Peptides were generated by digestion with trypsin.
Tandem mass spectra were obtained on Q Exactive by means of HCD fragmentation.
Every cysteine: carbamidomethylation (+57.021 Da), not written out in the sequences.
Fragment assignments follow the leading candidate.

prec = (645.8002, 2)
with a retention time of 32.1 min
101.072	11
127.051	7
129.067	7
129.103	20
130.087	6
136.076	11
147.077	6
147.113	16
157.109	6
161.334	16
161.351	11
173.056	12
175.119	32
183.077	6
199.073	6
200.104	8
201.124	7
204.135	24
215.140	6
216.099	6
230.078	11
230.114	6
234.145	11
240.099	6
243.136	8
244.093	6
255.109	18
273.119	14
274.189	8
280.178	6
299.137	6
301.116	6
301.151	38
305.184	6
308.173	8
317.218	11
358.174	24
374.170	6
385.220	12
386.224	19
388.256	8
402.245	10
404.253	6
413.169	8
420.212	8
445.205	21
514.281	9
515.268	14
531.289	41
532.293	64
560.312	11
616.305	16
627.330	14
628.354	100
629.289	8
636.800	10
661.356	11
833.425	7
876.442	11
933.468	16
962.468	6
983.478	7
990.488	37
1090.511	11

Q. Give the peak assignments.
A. 147.113 = y1 +K | 204.135 = y2 +G | 317.218 = y3 +L | 388.256 = y4 +A | 560.312 = y6 +GD | 661.356 = y7 +T | 876.442 = y9 +SQ | 933.468 = y10 +G | 990.488 = y11 +G | 173.056 = b2 +GN(deam) | 230.078 = b3 +G | 301.116 = b4 +A | 129.103 = y1-H2O | 130.087 = y1-NH3 | 273.119 = a4 | 636.800 = precursor-H2O++ | 244.093 = int N(deam)GA | 374.170 = int GSQT | 101.072 = imm Q

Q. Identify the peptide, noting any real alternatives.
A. GN(deam)GAGGSQTGDALGK (98%)

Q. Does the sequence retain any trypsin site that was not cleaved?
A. Zero.

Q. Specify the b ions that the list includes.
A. b2, b3 and b4.

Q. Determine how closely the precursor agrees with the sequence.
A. Taking 645.7997 as the calculated m/z, the error equals +0.8 ppm.